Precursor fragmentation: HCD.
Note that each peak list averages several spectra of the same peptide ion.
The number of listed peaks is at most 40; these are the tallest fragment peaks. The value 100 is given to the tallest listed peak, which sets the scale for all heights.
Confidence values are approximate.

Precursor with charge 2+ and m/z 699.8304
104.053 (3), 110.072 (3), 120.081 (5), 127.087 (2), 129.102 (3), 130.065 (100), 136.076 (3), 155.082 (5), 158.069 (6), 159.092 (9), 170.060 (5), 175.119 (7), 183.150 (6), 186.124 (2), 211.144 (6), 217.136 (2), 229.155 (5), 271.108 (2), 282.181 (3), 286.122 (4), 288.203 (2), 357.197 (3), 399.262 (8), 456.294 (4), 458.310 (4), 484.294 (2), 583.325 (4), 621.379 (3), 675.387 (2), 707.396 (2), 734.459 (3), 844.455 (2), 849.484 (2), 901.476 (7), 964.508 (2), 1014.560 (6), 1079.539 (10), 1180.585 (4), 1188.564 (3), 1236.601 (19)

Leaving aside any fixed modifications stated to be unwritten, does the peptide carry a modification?
Yes, the following: dioxidation on W1.

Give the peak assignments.
175.119 [y1], 288.203 [y2], 458.310 [y4], 621.379 [y5], 734.459 [y6], 849.484 [y7], 964.508 [y8], 1079.539 [y9], 1180.585 [y10], 136.076 [imm. Y], 159.092 [imm. W]

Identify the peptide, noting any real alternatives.
W(diox)TDDDLYGIIR (confident)